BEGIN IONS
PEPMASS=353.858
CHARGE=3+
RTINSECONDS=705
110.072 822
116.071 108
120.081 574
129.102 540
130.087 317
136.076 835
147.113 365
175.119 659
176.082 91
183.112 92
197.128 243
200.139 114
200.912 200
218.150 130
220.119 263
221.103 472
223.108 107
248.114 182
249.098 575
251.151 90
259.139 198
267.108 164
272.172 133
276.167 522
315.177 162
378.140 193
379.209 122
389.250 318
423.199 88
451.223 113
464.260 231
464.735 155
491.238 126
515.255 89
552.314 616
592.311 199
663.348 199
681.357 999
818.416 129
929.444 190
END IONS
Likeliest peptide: LQHEYITR
P(correct): 99%
Elemental formula: C47H74N14O14
Intensity explained: 55%
Bonds covered: 6 of 7
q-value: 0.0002
Protein: NADH dehydrogenase [ubiquinone] 1 beta subcomplex subunit 4 (725315, A0A7M7FYH4)
Protein positions: 60-67
Order not fixed by the main ion series: L1-Q2
Peaks accounted for: y5 = 681.357, Y immonium = 136.076, H immonium = 110.072, y1 = 175.119, y4 = 552.314, internal HE-H2O = 249.098, y2 = 276.167, y3 = 389.250, y5-H2O = 663.348, y2-NH3 = 259.139, y7-NH3 = 929.444, internal HE = 267.108, y7-H2O 2+ = 464.735, y6 = 818.416, b3 = 379.209

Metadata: Organism: Apis mellifera. Enzymatic digestion was performed using trypsin. Tandem mass spectra were obtained on Q Exactive.